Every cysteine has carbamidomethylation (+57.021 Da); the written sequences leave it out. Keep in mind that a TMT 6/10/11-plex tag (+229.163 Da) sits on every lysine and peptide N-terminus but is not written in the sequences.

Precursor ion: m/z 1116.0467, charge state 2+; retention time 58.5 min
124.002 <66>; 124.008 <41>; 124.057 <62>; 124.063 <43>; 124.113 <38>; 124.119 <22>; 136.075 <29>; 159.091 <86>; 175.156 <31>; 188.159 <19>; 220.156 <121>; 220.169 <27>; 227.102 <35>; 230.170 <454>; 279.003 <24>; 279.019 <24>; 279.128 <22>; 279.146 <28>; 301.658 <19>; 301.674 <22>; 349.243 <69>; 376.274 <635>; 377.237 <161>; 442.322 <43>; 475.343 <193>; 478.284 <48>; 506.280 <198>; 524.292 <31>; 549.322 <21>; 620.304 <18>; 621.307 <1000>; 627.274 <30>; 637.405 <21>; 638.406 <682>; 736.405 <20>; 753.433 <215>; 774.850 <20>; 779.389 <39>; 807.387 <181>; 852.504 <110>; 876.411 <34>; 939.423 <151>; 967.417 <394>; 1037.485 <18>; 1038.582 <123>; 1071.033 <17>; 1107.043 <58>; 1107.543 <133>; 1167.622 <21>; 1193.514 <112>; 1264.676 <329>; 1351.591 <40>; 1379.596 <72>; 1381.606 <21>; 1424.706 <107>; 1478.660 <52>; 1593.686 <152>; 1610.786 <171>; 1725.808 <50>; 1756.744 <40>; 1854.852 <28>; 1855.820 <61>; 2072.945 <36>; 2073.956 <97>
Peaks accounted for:
ion	m/z
y1 +K	376.274
y2 +V	475.343
y3 +Y	638.406
y4 +D	753.433
y5 +V	852.504
y6 +W	1038.582
y7 +E	1167.622
y8 +P	1264.676
y9 +C	1424.706
y10 +W	1610.786
y11 +D	1725.808
y12 +E	1854.852
b1 +F	377.237
b2 +E	506.280
b3 +D	621.307
b4 +W	807.387
b5 +C	967.417
b7 +PE	1193.514
b8 +W	1379.596
b9 +V	1478.660
b10 +D	1593.686
b11 +Y	1756.744
b12 +V	1855.820
y4-NH3	736.405
a1	349.243
a2	478.284
a4	779.389
a5	939.423
a8	1351.591
parent-H2O^2+	1107.043
parent-NH3^2+	1107.543
internal PE	227.102
internal PEWVD	627.274
imm Y	136.075
imm W	159.091
tag ion	230.170
Hits:
- FEDWCPEWVDYVK | 0.99
Monoisotopic mass: 2230.0811 Da; Precursor mass error: -1.0 ppm; Share of listed intensity explained: 86%; Protein: Sulfite reductase (tusE, A0A6P1ZFL0); Protein positions: 22-34; Measured neutral mass: 2230.079 Da

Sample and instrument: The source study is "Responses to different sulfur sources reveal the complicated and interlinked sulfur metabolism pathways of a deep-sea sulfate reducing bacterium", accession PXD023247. Sample: Oceanidesulfovibrio marinus. Conditions of this sample: run type: fraction series; strain: CS1; material: cells. Protease used: trypsin. Fragmentation was carried out by HCD, with Q Exactive Plus as the instrument.